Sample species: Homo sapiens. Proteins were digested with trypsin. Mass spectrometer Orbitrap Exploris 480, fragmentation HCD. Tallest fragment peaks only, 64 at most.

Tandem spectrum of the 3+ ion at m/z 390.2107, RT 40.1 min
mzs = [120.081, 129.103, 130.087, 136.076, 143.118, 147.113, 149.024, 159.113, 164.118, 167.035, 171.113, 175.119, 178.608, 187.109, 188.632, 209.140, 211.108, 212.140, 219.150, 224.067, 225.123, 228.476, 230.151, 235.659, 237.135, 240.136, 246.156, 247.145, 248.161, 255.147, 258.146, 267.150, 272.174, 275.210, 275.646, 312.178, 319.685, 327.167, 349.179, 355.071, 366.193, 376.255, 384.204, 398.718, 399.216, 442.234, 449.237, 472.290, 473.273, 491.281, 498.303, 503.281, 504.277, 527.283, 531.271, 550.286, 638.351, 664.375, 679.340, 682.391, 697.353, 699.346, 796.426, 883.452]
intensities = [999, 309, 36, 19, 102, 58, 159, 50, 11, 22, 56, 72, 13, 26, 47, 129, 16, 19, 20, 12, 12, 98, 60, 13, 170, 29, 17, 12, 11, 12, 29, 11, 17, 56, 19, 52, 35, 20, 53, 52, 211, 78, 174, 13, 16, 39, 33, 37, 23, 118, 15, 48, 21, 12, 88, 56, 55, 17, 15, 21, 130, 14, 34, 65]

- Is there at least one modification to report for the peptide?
  Nope.

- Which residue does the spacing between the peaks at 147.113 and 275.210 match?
  The interval measures 128.097 and matches lysine (K), residue mass 128.095.

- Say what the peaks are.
  147.113 y1, 275.210 y2, 376.255 y3, 188.632 y3^2, 491.281 y4, 638.351 y5, 319.685 y5^2, 237.135 b2, 384.204 b3, 531.271 b4, 129.103 y1-H2O, 130.087 y1-NH3, 473.273 y4-H2O, 366.193 b3-H2O, 209.140 a2, 503.281 a4, 212.140 int. TK-H2O, 219.150 int. VF-CO, 230.151 int. TK, 247.145 int. VF, 120.081 imm F

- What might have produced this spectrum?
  {"HVFFFDTKK": "very strong, 99%"}
Looks chimeric with: LGLSVFTHHR/3 at m/z 389.55, with 171.113 b2, 175.119 y1, 312.178 y2, 449.237 y3, 550.286 y4, 697.353 y5, 796.426 y6, 883.452 y7